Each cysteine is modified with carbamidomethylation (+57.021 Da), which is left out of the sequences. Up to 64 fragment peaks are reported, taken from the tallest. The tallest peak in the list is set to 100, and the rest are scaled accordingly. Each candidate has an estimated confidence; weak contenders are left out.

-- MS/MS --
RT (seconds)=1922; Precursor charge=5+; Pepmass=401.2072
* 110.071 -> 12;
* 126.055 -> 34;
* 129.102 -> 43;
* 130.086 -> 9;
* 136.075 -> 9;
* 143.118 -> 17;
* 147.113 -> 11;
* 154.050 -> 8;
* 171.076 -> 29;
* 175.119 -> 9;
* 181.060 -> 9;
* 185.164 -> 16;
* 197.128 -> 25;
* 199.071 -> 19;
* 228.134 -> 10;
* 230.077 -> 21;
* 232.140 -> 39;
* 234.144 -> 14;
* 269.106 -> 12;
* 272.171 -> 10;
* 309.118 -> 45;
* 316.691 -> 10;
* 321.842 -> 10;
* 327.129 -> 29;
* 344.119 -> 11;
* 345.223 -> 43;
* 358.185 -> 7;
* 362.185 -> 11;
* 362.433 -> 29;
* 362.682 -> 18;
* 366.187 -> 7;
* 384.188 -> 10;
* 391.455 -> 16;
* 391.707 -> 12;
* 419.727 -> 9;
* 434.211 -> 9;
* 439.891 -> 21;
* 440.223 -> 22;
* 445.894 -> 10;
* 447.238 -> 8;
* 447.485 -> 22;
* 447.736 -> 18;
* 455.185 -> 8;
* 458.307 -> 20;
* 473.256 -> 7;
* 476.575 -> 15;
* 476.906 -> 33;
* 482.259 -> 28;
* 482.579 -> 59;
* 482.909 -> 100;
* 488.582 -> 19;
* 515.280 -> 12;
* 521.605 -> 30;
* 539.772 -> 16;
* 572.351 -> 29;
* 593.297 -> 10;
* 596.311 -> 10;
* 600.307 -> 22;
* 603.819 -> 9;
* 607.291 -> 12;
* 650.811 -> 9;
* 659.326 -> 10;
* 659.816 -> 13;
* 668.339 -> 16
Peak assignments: y1 +K (147.113) | y2 +S (234.144) | y8++ (482.259) | y8+++ (321.842) | y9++ +D (539.772) | y10++ +K (603.819) | y11++ +E (668.339) | y11+++ (445.894) | y12+++ +Q (488.582) | y13+++ +V (521.605) | b2 +(-17.03)-QS (199.071) | b3 +Q (327.129) | y1-H2O (129.102) | y1-NH3 (130.086) | y8-H2O++ (473.256) | b2-H2O (181.060) | b3-H2O (309.118) | a2 (171.076) | H immonium (110.071)
Assignment: (-17.03)-QSQLVQEKDHLRGEHSK (firm)
Mods: cyclisation to pyroglutamate on the N-terminus; Calculated monoisotopic mass: 2001.0028 Da; Explained intensity: 30%

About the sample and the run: Taxon: Homo sapiens. The protease here was trypsin. Fragmentation by HCD.